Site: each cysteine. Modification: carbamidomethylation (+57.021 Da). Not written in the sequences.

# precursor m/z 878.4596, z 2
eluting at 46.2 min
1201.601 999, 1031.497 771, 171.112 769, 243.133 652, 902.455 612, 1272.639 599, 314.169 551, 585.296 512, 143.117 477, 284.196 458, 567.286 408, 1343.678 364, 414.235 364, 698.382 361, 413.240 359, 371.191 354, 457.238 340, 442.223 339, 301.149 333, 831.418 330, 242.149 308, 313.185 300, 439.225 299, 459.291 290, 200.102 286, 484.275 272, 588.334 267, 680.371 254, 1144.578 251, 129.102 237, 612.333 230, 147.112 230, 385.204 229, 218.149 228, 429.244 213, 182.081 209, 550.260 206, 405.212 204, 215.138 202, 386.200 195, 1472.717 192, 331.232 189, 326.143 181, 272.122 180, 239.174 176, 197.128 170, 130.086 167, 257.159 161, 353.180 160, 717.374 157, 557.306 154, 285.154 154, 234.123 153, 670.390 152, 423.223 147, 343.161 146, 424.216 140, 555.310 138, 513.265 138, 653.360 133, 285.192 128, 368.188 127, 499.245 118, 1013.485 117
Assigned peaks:
* 147.112 = y1 +K
* 218.149 = y2 +A
* 331.232 = y3 +L
* 459.291 = y4 +Q
* 588.334 = y5 +E
* 717.374 = y6 +E
* 831.418 = y7 +N
* 902.455 = y8 +A
* 1031.497 = y9 +E
* 1144.578 = y10 +L
* 1201.601 = y11 +G
* 1272.639 = y12 +A
* 1343.678 = y13 +A
* 1472.717 = y14 +E
* 171.112 = b2 +AV
* 284.196 = b3 +I
* 413.240 = b4 +E
* 484.275 = b5 +A
* 555.310 = b6 +A
* 612.333 = b7 +G
* 129.102 = y1-H2O
* 130.086 = y1-NH3
* 1013.485 = y9-H2O
* 143.117 = a2
* 200.102 = int AAG
* 215.138 = int IE-CO
* 242.149 = int QL
* 243.133 = int IE
* 272.122 = int EAA
* 313.185 = int QLA
* 314.169 = int IEA
* 353.180 = int EQL-H2O
* 371.191 = int EQL
* 385.204 = int IEAA
Leading candidate: AVIEAAGLEANEEQLAK
Assignment confidence: 0.99
Modified residues: none; Chemical formula: C75H126N20O28; Intensity explained: 64%; Bonds covered: 15 of 16; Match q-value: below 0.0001; Protein's organism: Phaeodactylum tricornutum; Measured neutral mass: 1754.905 Da; Order taken from the database: A1-V2

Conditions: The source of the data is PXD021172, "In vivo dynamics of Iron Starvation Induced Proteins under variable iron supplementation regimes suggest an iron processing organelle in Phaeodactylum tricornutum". The sample comes from Phaeodactylum tricornutum. The sample: material: cells. Proteins were digested with trypsin. What were the spectra measured on? Q Exactive Plus.